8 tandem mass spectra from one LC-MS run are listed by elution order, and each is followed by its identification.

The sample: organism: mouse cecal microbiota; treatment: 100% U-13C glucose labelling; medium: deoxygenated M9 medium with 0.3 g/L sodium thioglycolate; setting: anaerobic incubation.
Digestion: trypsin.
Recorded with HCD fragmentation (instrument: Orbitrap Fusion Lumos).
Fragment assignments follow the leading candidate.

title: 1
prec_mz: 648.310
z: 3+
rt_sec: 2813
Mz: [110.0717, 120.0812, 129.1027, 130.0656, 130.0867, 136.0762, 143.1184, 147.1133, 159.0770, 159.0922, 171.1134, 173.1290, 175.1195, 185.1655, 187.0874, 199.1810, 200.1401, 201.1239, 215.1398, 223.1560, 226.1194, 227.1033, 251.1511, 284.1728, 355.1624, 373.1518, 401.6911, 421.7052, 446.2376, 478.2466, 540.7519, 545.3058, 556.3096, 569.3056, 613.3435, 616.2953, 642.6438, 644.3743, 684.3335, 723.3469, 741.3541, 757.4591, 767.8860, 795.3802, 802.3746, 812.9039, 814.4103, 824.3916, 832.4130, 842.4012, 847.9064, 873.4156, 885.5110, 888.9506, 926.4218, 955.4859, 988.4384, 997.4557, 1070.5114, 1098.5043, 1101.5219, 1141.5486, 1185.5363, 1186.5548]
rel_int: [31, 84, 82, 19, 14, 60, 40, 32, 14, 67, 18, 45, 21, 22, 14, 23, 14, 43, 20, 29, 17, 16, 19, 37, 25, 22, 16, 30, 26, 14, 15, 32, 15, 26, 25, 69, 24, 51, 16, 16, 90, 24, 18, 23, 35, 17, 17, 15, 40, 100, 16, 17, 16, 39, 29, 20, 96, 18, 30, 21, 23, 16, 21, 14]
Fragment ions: y_1+ +K at 147.1133, y_2+ +H at 284.1728, y_5+ +GLD at 569.3056, y_6+ +D at 684.3335, y_7+ +G at 741.3541, y_8+ +T at 842.4012, y_8++ at 421.7052, y_9+ +L at 955.4859, y_9++ at 478.2466, y_10+ +D at 1070.5114, y_11+ +A at 1141.5486, b_3++ +KED at 187.0874, b_6+ +GSV at 616.2953, b_7+ +W at 802.3746, b_7++ at 401.6911, b_8+ +A at 873.4156, b_9+ +D at 988.4384, b_10+ +L at 1101.5219, y_1-H2O+ at 129.1027, y_1-NH3+ at 130.0867, y_7-H2O+ at 723.3469, y_8-H2O+ at 824.3916, b_3-H2O+ at 355.1624, b_11-NH3+ at 1185.5363, internal GL-CO at 143.1184, internal TG at 159.0770, internal GL at 171.1134, internal LT at 215.1398, internal WAD at 373.1518, imm H at 110.0717, imm W at 159.0922
ID: KEDGSVWADLTGDGLDHK, firm, 99%
Modifications: none; Calculated monoisotopic mass: 1941.9068 Da; Intensity explained: 55%; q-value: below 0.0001
Further peaks fit a co-eluting peptide: ENKIEFAPEQIVVGNGAK [z=3] - y_5+ at 446.2376, y_6+ at 545.3058, y_7+ at 644.3743, y_8+ at 757.4591, y_9+ at 885.5110

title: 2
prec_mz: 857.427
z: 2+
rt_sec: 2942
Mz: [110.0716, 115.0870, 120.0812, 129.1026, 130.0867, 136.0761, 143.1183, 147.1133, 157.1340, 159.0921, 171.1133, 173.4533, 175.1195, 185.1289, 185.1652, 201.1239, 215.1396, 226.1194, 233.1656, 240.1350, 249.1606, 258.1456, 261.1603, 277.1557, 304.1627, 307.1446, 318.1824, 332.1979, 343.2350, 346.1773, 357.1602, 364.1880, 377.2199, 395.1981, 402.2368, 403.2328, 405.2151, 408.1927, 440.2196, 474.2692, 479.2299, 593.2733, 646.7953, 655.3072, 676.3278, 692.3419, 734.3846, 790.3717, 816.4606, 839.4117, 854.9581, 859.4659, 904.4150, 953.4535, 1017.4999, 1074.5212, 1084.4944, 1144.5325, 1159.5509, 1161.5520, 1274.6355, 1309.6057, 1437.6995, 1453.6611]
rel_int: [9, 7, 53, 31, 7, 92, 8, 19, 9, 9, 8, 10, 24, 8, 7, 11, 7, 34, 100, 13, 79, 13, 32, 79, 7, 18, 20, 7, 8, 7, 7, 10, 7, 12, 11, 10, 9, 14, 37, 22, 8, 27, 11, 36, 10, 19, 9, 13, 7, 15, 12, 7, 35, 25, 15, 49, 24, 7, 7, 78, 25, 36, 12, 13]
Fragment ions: y_1+ +R at 175.1195, y_2+ +E at 304.1627, y_3+ +V at 403.2328, y_4+ +A at 474.2692, y_6+ +SD at 676.3278, y_7+ +N at 790.3717, y_8+ +N at 904.4150, y_9+ +L at 1017.4999, y_10+ +G at 1074.5212, y_11+ +S at 1161.5520, y_12+ +L at 1274.6355, y_13+ +Y at 1437.6995, b_2+ +YL at 277.1557, b_3+ +Y at 440.2196, y_11-NH3+ at 1144.5325, a_2+ at 249.1606, internal GL-CO at 143.1183, internal GL at 171.1133, internal LS at 201.1239, internal LSG-H2O at 240.1350, internal LSG at 258.1456, internal YLS-H2O at 346.1773, internal YLS at 364.1880, imm Y at 136.0761
ID: YLYLSGLNNSDAVER, firm, 99%
Modifications: none; Calculated monoisotopic mass: 1712.8370 Da; Intensity explained: 48%; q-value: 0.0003

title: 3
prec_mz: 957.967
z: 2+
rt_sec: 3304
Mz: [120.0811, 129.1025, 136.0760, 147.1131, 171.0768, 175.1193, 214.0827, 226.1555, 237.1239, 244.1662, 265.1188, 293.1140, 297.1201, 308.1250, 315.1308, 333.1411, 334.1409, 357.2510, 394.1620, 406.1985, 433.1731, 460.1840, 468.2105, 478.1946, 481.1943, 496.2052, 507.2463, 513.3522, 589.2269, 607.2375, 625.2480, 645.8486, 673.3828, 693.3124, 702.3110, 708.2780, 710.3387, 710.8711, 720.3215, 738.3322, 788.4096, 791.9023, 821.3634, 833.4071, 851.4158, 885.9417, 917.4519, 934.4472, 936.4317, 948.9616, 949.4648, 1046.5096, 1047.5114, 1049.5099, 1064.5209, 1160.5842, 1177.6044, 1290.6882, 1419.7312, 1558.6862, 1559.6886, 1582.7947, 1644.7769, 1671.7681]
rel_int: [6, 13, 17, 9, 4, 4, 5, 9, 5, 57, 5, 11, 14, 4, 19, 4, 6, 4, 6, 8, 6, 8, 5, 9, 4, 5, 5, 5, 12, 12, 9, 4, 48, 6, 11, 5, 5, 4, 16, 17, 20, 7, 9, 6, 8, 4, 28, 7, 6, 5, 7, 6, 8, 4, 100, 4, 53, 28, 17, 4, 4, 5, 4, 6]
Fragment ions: y_1+ +K at 147.1131, y_2+ +P at 244.1662, y_3+ +I at 357.2510, y_4+ +R at 513.3522, y_5+ +C(+57.02) at 673.3828, y_6+ +D at 788.4096, y_7+ +E at 917.4519, y_8+ +F at 1064.5209, y_9+ +I at 1177.6044, y_10+ +L at 1290.6882, y_10++ at 645.8486, y_11+ +E at 1419.7312, y_12+ +Y at 1582.7947, y_12++ at 791.9023, y_14++ +ST at 885.9417, b_4+ at 333.1411, b_5+ +Y at 496.2052, b_6+ +E at 625.2480, b_7+ +L at 738.3322, b_8+ +I at 851.4158, b_13+ at 1558.6862, b_14+ +I at 1671.7681, y_1-H2O+ at 129.1025, y_2-H2O+ at 226.1555, y_8-H2O+ at 1046.5096, y_9-NH3+ at 1160.5842, b_3-H2O+ at 214.0827, b_4-H2O+ at 315.1308, b_5-H2O+ at 478.1946, b_6-H2O+ at 607.2375, b_7-H2O+ at 720.3215, b_8-H2O+ at 833.4071, a_5+ at 468.2105, a_7+ at 710.3387, precursor-H2O++ at 948.9616, internal TY-CO at 237.1239, internal TY at 265.1188, internal YE at 293.1140, internal TYE at 394.1620, internal YEL at 406.1985, internal STYE at 481.1943, internal TYEL at 507.2463, imm F at 120.0811, imm Y at 136.0760, precursor-H2O++ 13C at 949.4648, b_13+ 13C at 1559.6886
ID: GSSTYELIFEDC(+57.02)RIPK, firm, 99%
Modifications: carbamidomethylation on C12; Calculated monoisotopic mass: 1913.9193 Da; Intensity explained: 84%; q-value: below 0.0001

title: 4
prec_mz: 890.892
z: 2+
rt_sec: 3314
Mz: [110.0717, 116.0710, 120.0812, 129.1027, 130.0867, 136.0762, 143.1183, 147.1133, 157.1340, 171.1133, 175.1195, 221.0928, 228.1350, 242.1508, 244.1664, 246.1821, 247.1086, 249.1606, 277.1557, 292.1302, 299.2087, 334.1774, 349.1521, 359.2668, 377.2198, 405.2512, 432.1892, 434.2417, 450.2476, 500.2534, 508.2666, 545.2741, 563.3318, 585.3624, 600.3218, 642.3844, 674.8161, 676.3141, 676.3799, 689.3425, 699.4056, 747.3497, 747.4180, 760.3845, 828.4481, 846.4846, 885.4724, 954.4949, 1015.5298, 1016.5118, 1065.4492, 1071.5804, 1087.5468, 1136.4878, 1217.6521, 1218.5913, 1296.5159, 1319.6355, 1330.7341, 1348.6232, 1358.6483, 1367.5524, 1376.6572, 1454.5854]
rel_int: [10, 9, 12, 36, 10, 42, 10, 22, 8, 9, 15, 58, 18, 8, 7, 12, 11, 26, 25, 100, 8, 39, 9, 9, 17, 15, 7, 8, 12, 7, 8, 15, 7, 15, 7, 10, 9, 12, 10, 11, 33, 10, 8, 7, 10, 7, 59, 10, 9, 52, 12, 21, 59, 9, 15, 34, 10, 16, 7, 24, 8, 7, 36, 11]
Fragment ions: y_1+ +R at 175.1195, y_5+ at 689.3425, y_8+ +TC(+57.02)D at 1065.4492, y_9+ +A at 1136.4878, y_11+ +AC(+57.02) at 1367.5524, y_12+ +S at 1454.5854, b_2+ +GL at 171.1133, b_3+ +G at 228.1350, a_2+ at 143.1183, imm F at 120.0812, imm Y at 136.0762
ID: GLGVSAC(+57.02)ATC(+57.02)DGFFYR, good, 90%
Modifications: carbamidomethylation on C7 and carbamidomethylation on C10; Calculated monoisotopic mass: 1779.7709 Da; Intensity explained: 13%; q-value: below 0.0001
Further peaks fit a co-eluting peptide: YGALGTMAMGEGGPELVK [z=2] - y_1+ at 147.1133, b_2+ at 221.0928, y_2+ at 246.1821, b_3+ at 292.1302, y_3+ at 359.2668, y_5+ at 585.3624, y_6+ at 642.3844, y_7+ at 699.4056, y_8+ at 828.4481, y_9+ at 885.4724, y_10+ at 1016.5118, y_11+ at 1087.5468, y_12+ at 1218.5913, y_13+ at 1319.6355, y_14+ at 1376.6572

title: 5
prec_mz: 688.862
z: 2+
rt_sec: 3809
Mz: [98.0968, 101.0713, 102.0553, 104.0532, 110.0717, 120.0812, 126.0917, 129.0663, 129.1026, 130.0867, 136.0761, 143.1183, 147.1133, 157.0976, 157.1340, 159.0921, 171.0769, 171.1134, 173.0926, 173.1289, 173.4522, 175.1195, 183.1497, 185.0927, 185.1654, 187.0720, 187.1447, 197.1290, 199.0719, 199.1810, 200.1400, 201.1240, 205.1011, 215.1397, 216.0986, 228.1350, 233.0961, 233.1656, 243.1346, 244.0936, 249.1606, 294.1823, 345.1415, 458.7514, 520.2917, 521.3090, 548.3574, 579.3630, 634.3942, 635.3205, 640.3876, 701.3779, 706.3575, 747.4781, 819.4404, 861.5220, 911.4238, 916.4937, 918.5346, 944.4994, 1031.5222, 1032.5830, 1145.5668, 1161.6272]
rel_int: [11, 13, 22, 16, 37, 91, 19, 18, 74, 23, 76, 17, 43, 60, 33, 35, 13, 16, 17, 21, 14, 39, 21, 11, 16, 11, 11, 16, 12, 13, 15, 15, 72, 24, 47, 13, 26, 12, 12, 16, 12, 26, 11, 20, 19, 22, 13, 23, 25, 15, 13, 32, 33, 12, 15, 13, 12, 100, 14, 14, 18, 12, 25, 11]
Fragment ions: y_1+ +K at 147.1133, y_2+ +F at 294.1823, y_4+ +NL at 521.3090, y_5+ +L at 634.3942, y_6+ +I at 747.4781, y_7+ +N at 861.5220, y_9+ +NG at 1032.5830, y_10+ +E at 1161.6272, b_2+ +TN at 216.0986, b_3+ +E at 345.1415, y_1-H2O+ at 129.1026, y_1-NH3+ at 130.0867, b_2-NH3+ at 199.0719, imm E at 102.0553, imm F at 120.0812
ID: TNENGNILNLFK, firm, 99%
Modifications: none; Calculated monoisotopic mass: 1375.7096 Da; Intensity explained: 28%; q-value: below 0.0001

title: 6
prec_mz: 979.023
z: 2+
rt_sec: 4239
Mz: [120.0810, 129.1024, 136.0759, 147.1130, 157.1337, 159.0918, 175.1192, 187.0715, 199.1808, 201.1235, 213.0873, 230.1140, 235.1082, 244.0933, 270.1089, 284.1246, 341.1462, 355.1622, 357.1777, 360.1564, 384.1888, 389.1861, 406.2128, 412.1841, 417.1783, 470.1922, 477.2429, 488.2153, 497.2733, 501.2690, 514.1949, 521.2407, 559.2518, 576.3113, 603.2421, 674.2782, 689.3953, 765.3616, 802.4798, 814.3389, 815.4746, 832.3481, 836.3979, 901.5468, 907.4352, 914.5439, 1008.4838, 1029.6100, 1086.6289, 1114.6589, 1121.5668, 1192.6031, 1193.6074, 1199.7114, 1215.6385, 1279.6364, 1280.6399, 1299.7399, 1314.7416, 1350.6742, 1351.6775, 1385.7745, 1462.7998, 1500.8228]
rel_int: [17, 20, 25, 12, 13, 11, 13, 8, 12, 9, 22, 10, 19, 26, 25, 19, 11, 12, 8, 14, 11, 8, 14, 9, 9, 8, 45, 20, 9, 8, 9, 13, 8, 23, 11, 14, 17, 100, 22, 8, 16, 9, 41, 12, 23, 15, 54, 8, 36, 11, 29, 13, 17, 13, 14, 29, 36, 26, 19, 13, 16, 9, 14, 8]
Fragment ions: y_1+ +R at 175.1192, y_5+ at 477.2429, y_6+ +V at 576.3113, y_7+ +L at 689.3953, y_8+ +L at 802.4798, y_9+ +V at 901.5468, y_10+ +Q at 1029.6100, y_11+ +G at 1086.6289, y_12+ +L at 1199.7114, y_13+ +D at 1314.7416, y_14+ +A at 1385.7745, b_2+ +DA at 187.0715, b_3+ +G at 244.0933, b_4+ +I at 357.1777, b_15-H2O+ at 1462.7998
ID: DAGITNADLGQVLLVGGSTR, firm, 99%
Modifications: none; Calculated monoisotopic mass: 1956.0276 Da; Intensity explained: 24%; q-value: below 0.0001

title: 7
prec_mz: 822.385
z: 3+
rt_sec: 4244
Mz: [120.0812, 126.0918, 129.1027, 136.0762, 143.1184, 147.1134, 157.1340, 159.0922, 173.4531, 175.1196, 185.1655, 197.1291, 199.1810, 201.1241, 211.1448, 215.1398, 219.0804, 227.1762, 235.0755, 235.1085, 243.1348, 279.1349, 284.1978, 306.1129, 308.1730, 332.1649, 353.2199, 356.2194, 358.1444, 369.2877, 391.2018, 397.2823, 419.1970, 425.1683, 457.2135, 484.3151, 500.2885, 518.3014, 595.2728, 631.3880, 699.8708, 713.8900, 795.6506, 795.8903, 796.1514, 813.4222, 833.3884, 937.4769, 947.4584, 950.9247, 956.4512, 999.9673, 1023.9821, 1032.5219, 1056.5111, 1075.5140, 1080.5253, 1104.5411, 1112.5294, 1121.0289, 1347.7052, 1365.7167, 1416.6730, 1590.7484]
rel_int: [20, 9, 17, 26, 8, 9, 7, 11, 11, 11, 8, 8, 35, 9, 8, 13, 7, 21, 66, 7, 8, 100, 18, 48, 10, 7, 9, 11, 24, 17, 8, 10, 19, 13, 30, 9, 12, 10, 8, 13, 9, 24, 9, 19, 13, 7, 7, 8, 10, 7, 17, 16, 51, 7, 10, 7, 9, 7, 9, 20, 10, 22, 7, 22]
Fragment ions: y_1+ +K at 147.1134, y_13+ at 1590.7484, y_17++ at 1023.9821, y_18++ +L at 1080.5253, b_2+ +M(+15.99)S at 235.0755, b_3+ +A at 306.1129, b_4+ +L at 419.1970, y_1-H2O+ at 129.1027, a_4+ at 391.2018, internal PME at 358.1444, internal PMEV at 457.2135, imm Y at 136.0762
ID: M(+15.99)SALPMEVPVTYEEISHC(+57.02)IDK, good, 90%
Modifications: oxidation on M1 and carbamidomethylation on C18; Calculated monoisotopic mass: 2464.1324 Da; Intensity explained: 32%; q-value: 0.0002

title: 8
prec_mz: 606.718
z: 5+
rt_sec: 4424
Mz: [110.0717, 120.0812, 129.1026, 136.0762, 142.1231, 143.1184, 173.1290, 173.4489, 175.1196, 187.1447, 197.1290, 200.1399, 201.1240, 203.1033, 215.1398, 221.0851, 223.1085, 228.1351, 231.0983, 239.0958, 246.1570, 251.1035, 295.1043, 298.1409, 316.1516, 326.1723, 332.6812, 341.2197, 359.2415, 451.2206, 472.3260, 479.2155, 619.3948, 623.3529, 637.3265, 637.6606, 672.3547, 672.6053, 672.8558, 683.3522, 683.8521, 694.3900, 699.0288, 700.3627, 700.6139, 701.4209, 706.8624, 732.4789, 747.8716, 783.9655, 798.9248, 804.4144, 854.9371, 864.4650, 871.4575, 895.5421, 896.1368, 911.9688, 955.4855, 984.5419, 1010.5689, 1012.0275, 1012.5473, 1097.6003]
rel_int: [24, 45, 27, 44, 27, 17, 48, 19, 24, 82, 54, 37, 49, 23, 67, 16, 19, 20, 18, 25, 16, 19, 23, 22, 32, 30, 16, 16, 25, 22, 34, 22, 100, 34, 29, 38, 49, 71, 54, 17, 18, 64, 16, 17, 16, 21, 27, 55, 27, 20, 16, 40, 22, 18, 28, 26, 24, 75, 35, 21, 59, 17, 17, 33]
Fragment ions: y_1+ +R at 175.1196, y_5+ at 623.3529, y_6+ +A at 694.3900, y_12++ at 706.8624, y_14++ +AL at 798.9248, y_16++ +PE at 911.9688, y_17++ +S at 955.4855, y_17+++ at 637.3265, y_18++ +L at 1012.0275, y_24+++ at 896.1368, b_2+ +LT at 215.1398, y_15-NH3++ at 854.9371, b_2-H2O+ at 197.1290, b_3-H2O+ at 326.1723, a_2+ at 187.1447, internal PEA at 298.1409, imm H at 110.0717, imm Y at 136.0762, y_17+++ 13C at 637.6606
ID: LTEPNRQPALSPEALHAMEHLAATYLR, good, 90%
Modifications: none; Calculated monoisotopic mass: 3028.5553 Da; Intensity explained: 35%; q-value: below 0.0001